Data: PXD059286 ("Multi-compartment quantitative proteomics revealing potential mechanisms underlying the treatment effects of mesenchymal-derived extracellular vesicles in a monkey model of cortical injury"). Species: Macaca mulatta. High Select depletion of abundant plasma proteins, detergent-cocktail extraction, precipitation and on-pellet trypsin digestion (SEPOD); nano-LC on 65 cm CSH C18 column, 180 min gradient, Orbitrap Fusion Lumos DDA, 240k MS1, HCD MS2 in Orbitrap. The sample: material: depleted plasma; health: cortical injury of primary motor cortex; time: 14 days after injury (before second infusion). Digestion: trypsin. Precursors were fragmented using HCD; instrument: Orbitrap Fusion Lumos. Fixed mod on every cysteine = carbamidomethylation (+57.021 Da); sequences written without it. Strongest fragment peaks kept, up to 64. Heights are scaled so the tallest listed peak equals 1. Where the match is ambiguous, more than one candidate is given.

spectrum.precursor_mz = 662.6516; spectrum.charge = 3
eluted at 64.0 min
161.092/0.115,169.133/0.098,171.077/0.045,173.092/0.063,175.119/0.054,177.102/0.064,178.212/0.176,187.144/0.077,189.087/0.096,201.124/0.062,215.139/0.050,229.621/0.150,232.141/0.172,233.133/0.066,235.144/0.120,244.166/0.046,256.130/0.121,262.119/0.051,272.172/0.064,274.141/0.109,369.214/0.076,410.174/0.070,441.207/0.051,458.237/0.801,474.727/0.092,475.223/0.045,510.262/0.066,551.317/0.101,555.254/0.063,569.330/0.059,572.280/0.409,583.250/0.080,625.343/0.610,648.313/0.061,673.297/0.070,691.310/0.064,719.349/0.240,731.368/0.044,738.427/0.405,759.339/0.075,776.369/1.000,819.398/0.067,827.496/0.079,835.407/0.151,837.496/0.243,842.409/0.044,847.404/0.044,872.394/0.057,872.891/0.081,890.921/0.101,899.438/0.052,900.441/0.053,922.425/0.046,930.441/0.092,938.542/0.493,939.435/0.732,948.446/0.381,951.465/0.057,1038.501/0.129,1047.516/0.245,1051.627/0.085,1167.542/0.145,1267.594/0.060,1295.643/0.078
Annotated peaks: 175.119 is y1 | 232.141 is y2 | 458.237 is y4 | 229.621 is y4^2+ | 572.280 is y5 | 719.349 is y6 | 776.369 is y7 | 939.435 is y8 | 1038.501 is y9 | 1167.542 is y10 | 1295.643 is y11 | 835.407 is y14^2+ | 899.438 is y15^2+ | 189.087 is b2 | 691.310 is b6 | 819.398 is b7 | 948.446 is b8 | 474.727 is b8^2+ | 1047.516 is b9 | 1267.594 is b11 | 441.207 is y4-17 | 555.254 is y5-17 | 759.339 is y7-17 | 890.921 is y15-17^2+ | 171.077 is b2-18 | 673.297 is b6-18 | 930.441 is b8-18 | 161.092 is a2 | 187.144 is int. TL-28 | 215.139 is int. TL | 262.119 is int. FN
Candidate: TSQCTLKEVYGFNPEGR
Estimated confidence: confident
Chemical formula: C85H132N24O29S
Calculated mass: 1984.9313 Da
Mass error: +0.9 ppm
Bonds covered: 12 of 16
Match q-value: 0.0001
Order taken from the database: T1-S2, C4-L6, P14-E15